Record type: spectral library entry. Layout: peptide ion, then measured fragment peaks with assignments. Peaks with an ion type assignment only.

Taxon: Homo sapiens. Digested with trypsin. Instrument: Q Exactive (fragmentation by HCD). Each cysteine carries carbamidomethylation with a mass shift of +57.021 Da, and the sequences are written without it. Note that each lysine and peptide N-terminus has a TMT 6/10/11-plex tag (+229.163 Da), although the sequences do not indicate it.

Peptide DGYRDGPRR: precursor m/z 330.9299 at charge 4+
<136.076, 39> (immonium Y)
<157.108, 3> (y1-H2O+)
<158.092, 11> (y1-NH3+)
<175.119, 46> (y1+)
<206.127, 4> (y3-NH3++)
<214.640, 3> (y3++)
<230.170, 35> (tag ion)
<234.637, 14> (y4-NH3++)
<243.151, 100> (y4++)
<254.161, 2> (PR internal)
<300.664, 4> (y5++)
<311.183, 2> (GPR internal)
<314.193, 8> (y2-NH3+)
<326.174, 13> (y8+++)
<345.197, 40> (b1+)
<361.195, 14> (b4++)
<370.203, 15> (y6-NH3++)
<374.223, 7> (a2+)
<402.219, 28> (b2+)
<411.247, 3> (y3-NH3+)
<418.708, 19> (b5++)
<447.219, 15> (b6++)
<451.733, 8> (y7-NH3++)
<468.269, 4> (y4-NH3+)
<480.244, 7> (y8-NH3++)
<492.219, 14> (GYRD internal)
<537.286, 9> (a3+)
<565.284, 11> (b3+)
<582.307, 9> (y5-H2O+)
Confidence: 0.99

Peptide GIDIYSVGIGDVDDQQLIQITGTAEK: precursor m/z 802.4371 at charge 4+
<136.076, 41> (immonium Y)
<143.118, 11> (GI-CO internal)
<171.113, 7> (GI internal)
<187.108, 10> (SV internal)
<214.155, 9> (QL-CO internal)
<230.170, 61> (tag ion)
<231.061, 7> (DD internal)
<242.150, 19> (QL internal)
<244.093, 10> (DQ internal)
<244.129, 7> (SVG internal)
<286.140, 8> (IGD internal)
<343.162, 10> (GIGD internal)
<355.234, 9> (QLI internal)
<376.276, 64> (y1+)
<485.235, 8> (DQQL internal)
<487.179, 10> (DDQQ internal)
<505.319, 62> (y2+)
<515.303, 100> (b3+)
<576.355, 40> (y3+)
<628.387, 98> (b4+)
<677.405, 29> (y4+)
<716.413, 9> (y5-H2O+)
<734.425, 63> (y5+)
<791.452, 58> (b5+)
<817.462, 16> (y6-H2O+)
<835.474, 66> (y6+)
<850.488, 8> (a6+)
<860.472, 71> (b6-H2O+)
<878.483, 64> (b6+)
<948.559, 25> (y7+)
<959.542, 18> (b7-H2O+)
<977.552, 20> (b7+)
<1034.573, 88> (b8+)
<1058.606, 10> (y8-H2O+)
<1059.592, 12> (y8-NH3+)
<1076.613, 20> (y8+)
<1147.656, 10> (b9+)
<1189.706, 18> (y9+)
<1319.706, 14> (b11+)
Confidence: 0.99

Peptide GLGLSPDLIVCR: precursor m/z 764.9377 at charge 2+
<133.043, 3> (immonium C(cam))
<158.092, 8> (y1-NH3+)
<175.119, 38> (y1+)
<185.092, 4> (SP internal)
<213.087, 20> (PD internal)
<227.175, 5> (LI internal)
<230.170, 63> (tag ion)
<259.196, 11> (a1+)
<260.106, 7> (VC internal)
<287.191, 38> (b1+)
<300.119, 6> (SPD internal)
<318.123, 27> (y2-NH3+)
<326.171, 15> (PDL internal)
<335.150, 11> (y2+)
<372.280, 25> (a2+)
<400.276, 24> (b2+)
<413.203, 6> (LSPD internal)
<417.191, 12> (y3-NH3+)
<434.218, 11> (y3+)
<439.255, 6> (PDLI internal)
<457.297, 35> (b3+)
<538.323, 4> (PDLIV internal)
<542.386, 18> (a4+)
<547.303, 7> (y4+)
<570.381, 36> (b4+)
<629.419, 12> (a5+)
<639.402, 5> (b5-H2O+)
<657.413, 50> (b5+)
<660.386, 100> (y5+)
<755.936, 4> (p-H2O++)
<758.384, 5> (y6-NH3+)
<775.413, 4> (y6+)
<869.493, 98> (b7+)
<872.465, 20> (y7+)
<954.580, 5> (a8+)
<959.499, 19> (y8+)
<982.577, 44> (b8+)
<1072.582, 6> (y9+)
<1095.661, 17> (b9+)
<1129.602, 26> (y10+)
<1194.721, 6> (b10+)
<1242.686, 9> (y11+)
Confidence: 0.99

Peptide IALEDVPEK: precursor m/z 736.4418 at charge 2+
<157.133, 1> (AL-CO internal)
<185.128, 3> (AL internal)
<227.102, 1> (PE internal)
<230.170, 100> (tag ion)
<315.259, 24> (a1+)
<343.254, 33> (b1+)
<358.161, 2> (LED internal)
<376.275, 38> (y1+)
<386.296, 3> (a2+)
<414.291, 30> (b2+)
<429.197, 3> (ALED internal)
<487.307, 3> (y2-H2O+)
<499.380, 4> (a3+)
<505.319, 4> (y2+)
<527.376, 17> (b3+)
<602.371, 80> (y3+)
<628.424, 3> (a4+)
<656.417, 13> (b4+)
<701.439, 29> (y4+)
<727.436, 4> (p-H2O++)
<771.445, 74> (b5+)
<816.467, 8> (y5+)
<842.521, 6> (a6+)
<870.514, 23> (b6+)
<945.510, 8> (y6+)
<1058.596, 5> (y7+)
<1129.631, 12> (y8+)
Confidence: 0.99

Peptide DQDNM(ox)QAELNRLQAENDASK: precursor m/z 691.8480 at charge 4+
<230.170, 62> (tag ion)
<345.197, 30> (b1+)
<376.276, 42> (y1+)
<463.308, 100> (y2+)
<473.256, 28> (b2+)
<534.345, 80> (y3+)
<588.283, 87> (b3+)
<702.325, 52> (b4+)
<737.896, 14> (y11++)
<746.387, 8> (y5-NH3+)
<763.415, 24> (y5+)
<785.365, 11> (b5-CH4SO+)
<785.924, 7> (y12-NH3++)
<794.437, 33> (y12++)
<849.955, 9> (y13-H2O++)
<850.445, 15> (y13-NH3++)
<858.957, 53> (y13++)
<892.457, 9> (y6+)
<894.475, 12> (y14++)
<949.991, 39> (y15-NH3++)
<963.495, 19> (y7+)
Confidence: 0.99

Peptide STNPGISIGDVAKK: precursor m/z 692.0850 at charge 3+
<230.170, 100> (tag ion)
<317.202, 14> (b1+)
<376.275, 48> (y1+)
<418.249, 15> (b2+)
<452.323, 52> (y4++)
<501.322, 11> (y5-NH3++)
<504.298, 12> (a3+)
<532.293, 50> (b3+)
<538.348, 8> (y6++)
<594.890, 7> (y7++)
<638.405, 15> (y8++)
<686.082, 10> (p-H2O+++)
<686.368, 31> (b5+)
<733.536, 8> (y2+)
<771.456, 9> (a6+)
<771.984, 36> (y11++)
<799.455, 9> (b6+)
<804.570, 12> (y3+)
<868.475, 7> (b7-H2O+)
<886.481, 11> (b7+)
<903.645, 7> (y4+)
<1075.684, 22> (y6+)
<1171.613, 16> (b10+)
<1188.776, 7> (y7+)
<1275.802, 13> (y8+)
Confidence: 0.99